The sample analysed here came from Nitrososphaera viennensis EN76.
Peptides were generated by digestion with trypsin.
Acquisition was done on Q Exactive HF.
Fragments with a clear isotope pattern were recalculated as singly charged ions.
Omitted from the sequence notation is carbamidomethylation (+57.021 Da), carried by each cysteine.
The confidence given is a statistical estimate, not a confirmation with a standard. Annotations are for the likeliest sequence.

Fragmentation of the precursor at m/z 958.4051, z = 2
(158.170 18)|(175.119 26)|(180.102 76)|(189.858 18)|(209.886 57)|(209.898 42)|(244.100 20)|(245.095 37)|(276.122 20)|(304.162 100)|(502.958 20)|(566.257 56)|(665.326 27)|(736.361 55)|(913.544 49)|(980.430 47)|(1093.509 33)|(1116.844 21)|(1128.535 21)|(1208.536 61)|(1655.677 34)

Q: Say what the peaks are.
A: 175.12 -> y1, 304.16 -> y2, 566.26 -> y4, 665.33 -> y5, 736.36 -> y6, 980.43 -> y8, 1093.51 -> y9, 1208.54 -> y10, 1655.68 -> y14

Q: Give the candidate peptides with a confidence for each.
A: IM(ox)GNM(ox)EDIEDAVFDER (almost certain, 99%)

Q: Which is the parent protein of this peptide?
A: Putative CorA ion transporter (NVIE_000130, A0A060HFN9), residues 140 to 155.

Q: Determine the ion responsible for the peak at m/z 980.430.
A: m/z 980.430 corresponds to y8, i.e. the last 8 residues (EDAVFDER), charge 1+.

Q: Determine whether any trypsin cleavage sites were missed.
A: There are none.

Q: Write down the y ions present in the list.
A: y1, y2, y4, y5, y6, y8, y9, y10 and y14.